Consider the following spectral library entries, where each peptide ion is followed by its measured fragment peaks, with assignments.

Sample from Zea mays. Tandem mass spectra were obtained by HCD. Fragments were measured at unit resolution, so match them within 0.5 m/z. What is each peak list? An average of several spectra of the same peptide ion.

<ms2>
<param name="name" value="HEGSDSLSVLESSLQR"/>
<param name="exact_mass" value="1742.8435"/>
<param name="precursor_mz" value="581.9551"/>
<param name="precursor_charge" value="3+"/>
<masses>120.15 129.11 130.06 136.12 147.10 157.11 159.13 173.13 175.18 183.13 185.14 187.11 201.24 215.11 243.12 244.16 267.08 277.15 286.12 303.26 330.13 389.36 398.25 407.40 416.30 447.65 503.26 504.35 526.27 561.34 573.23 588.36 590.38 591.33 595.38 613.32 670.45 686.52 687.49 701.43 702.42 708.39 719.42 720.45 726.33 727.46 770.54 771.63 777.43 795.41 796.43 797.41 813.39 814.44 815.48 832.54 833.55 894.44 895.49 912.49 913.47 931.58 950.51 1018.65</masses>
<heights>0.13 0.15 0.18 0.10 0.11 0.09 0.14 0.13 0.27 0.11 0.10 0.16 0.09 0.11 0.15 0.21 0.13 0.09 0.12 0.11 0.10 0.09 0.24 0.14 0.14 0.13 0.23 0.10 0.19 0.08 0.10 0.09 0.71 0.21 0.18 0.30 0.11 0.14 0.09 0.16 0.10 0.13 1.00 0.37 0.19 0.11 0.09 0.11 0.11 0.72 0.33 0.08 0.28 0.18 0.13 0.65 0.29 0.27 0.11 0.32 0.17 0.11 0.10 0.11</heights>
<annotation>"" "" "" "" "" "" "" "" "y1" "" "" "" "" "" "" "" "b2" "" "" "y2" "" "" "b8-H2O 2+ or y3-H2O" "b8 2+" "y3" "" "y4" "y4 isotope" "b5" "" "" "" "y5" "y5 isotope" "" "b6" "" "" "" "y6-H2O" "" "b7-H2O" "y6" "y6 isotope" "b7" "b7 isotope" "" "" "" "" "" "" "b8" "b8 isotope" "" "y7" "y7 isotope" "b9-H2O" "b9-H2O isotope" "b9" "b9 isotope" "y8" "" "y9"</annotation>
</ms2>
Est. probability: 0.99